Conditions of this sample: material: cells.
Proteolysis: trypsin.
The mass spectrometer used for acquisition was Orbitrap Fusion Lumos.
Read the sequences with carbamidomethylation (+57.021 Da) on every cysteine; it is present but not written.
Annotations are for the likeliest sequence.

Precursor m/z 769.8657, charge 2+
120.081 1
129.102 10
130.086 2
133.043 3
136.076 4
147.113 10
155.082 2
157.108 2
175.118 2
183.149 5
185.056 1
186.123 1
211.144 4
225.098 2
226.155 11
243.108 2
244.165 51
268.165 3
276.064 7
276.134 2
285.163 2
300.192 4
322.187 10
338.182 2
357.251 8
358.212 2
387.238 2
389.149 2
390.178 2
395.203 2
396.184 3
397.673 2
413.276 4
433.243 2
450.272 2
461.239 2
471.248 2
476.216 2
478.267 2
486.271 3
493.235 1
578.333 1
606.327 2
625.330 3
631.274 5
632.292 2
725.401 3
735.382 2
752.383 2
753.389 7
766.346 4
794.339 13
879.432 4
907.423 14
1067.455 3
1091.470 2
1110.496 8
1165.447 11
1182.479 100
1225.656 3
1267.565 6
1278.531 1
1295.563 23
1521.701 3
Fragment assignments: y1+ = 147.113; y2+ = 244.165; y3+ = 357.251; b3+ = 471.248; b4+ = 631.274; b5+ = 794.339; b5++ = 397.673; b6+ = 907.423; b7+ = 1067.455; b8+ = 1182.479; b9+ = 1295.563; y1-H2O+ = 129.102; y1-NH3+ = 130.086; y2-H2O+ = 226.155; b8-NH3+ = 1165.447; b9-NH3+ = 1278.531; a5+ = 766.346; a6+ = 879.432; a9+ = 1267.565; internal LP-CO = 183.149; internal LP = 211.144; internal CD = 276.064; internal LCD = 389.149; C(cam) immonium = 133.043; Y immonium = 136.076
Sequence: RQWCYLCDLPK
Assignment confidence: high, 99%
Elemental formula: C68H103N19O18S2
Mass error: -0.1 ppm
Stretches of unproven order: R1-W3